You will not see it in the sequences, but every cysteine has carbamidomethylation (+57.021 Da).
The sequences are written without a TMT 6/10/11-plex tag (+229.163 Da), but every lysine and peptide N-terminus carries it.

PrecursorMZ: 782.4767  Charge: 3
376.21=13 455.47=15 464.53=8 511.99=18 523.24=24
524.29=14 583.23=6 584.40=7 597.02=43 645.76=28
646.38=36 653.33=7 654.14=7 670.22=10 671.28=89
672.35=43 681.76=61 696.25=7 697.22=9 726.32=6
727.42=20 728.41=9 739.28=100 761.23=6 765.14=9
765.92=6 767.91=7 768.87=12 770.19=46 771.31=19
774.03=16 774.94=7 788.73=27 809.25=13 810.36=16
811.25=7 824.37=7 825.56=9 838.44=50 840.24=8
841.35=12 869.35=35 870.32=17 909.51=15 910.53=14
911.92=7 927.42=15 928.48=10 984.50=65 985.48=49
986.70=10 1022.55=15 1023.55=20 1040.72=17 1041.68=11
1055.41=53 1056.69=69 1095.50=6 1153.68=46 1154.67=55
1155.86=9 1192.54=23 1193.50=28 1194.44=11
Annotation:
y_11++ or y_17+++	597.02
b_10++	646.38
y_6+	671.28
y_6+ isotope	672.35
b_11++	681.76
b_5+	727.42
b_5+ isotope	728.41
b_12++	739.28
y_7+	770.19
y_7+ isotope	771.31
b_13++	788.73
y_15++	810.36
y_16++ or b_14++	838.44
y_8+	869.35
y_8+ isotope	870.32
b_7-H2O+	909.51
b_7+	927.42
b_7+ isotope	928.48
y_9+	984.50
y_9+ isotope	985.48
b_8-H2O+	1022.55
b_8+	1040.72
b_8+ isotope	1041.68
y_10+	1055.41
b_9+	1153.68
y_11+	1192.54
Best candidate: LLTLGLSLLHADVVPNATIR (confidence 99%)
PTMs: only the fixed ones
Precursor mass error: +1.6 ppm
Intensity explained: 64%
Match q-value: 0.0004

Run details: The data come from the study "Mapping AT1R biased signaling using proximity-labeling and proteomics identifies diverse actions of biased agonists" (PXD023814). The sample derives from Homo sapiens. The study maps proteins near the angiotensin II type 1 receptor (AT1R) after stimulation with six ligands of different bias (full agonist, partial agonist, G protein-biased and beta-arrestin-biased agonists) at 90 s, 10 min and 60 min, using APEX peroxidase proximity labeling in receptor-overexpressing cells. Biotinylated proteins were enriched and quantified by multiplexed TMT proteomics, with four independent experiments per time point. Experimental condition: material: cells (streptavidin-enriched proximity-labeled proteins); genotype: doxycycline-inducible AT1R-APEX overexpression; extract: biotin-streptavidin enrichment; method: TMT multiplexed labeling, Orbitrap. Proteins were subjected to digestion with trypsin. Frag. method: CID. MS2 resolution: low (0.5 m/z tolerance).